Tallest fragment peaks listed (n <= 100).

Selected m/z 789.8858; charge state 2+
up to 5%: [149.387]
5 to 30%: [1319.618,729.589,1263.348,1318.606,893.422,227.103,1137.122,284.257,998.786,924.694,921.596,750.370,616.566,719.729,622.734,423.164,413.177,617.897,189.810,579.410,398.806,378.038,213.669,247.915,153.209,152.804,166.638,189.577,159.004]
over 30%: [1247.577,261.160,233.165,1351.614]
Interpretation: FIAPEQGGESVESTK
How sure: 0.60
Ions assigned: 227.103 [internal PE]; 233.165 [a2]; 261.160 [b2]; 893.422 [y9]; 1247.577 [y12]; 1318.606 [y13]

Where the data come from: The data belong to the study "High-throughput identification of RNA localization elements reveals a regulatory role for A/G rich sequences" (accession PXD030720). Origin (species): Mus musculus. The sample: material: RNA pull-down eluate from differentiated neuronal cell lysate; extract: desthiobiotinylated RNA affinity purification. Enzyme used for proteolysis: trypsin. Data were collected on Q Exactive HF. Processing: isotope clusters collapsed and converted to charge 1; other peaks left as measured.